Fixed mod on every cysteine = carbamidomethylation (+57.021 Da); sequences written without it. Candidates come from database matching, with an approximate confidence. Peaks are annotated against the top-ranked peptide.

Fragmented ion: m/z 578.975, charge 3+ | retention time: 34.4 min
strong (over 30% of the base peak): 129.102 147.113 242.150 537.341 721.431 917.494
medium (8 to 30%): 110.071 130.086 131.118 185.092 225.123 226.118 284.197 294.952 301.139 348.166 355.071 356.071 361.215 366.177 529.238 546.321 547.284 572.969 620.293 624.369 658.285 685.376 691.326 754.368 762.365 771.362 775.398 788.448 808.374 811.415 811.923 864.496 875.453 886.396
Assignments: {"y1": 147.113, "y5": 537.341, "y6": 624.369, "y7": 721.431, "y7++": 361.215, "y12++": 685.376, "y14++": 811.415, "b3": 366.177, "b4": 529.238, "b6": 771.362, "b7": 886.396, "y1-H2O": 129.102, "y1-NH3": 130.086, "b3-H2O": 348.166, "prec-H2O+++": 572.969, "imm(H)": 110.071, "y14++ isotope": 811.923}
Proposed peptide: LN[+0.9840]HYLEDKPSPPPVK
Chance of being right: 99%
PTMs: deamidation on N2
Formula: C80H123N19O24
Calculated mass: 1733.8988 Da
Backbone bonds with an ion: 9 of 14

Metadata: Organism of origin: Homo sapiens. Proteolysis: trypsin. Acquired with HCD fragmentation.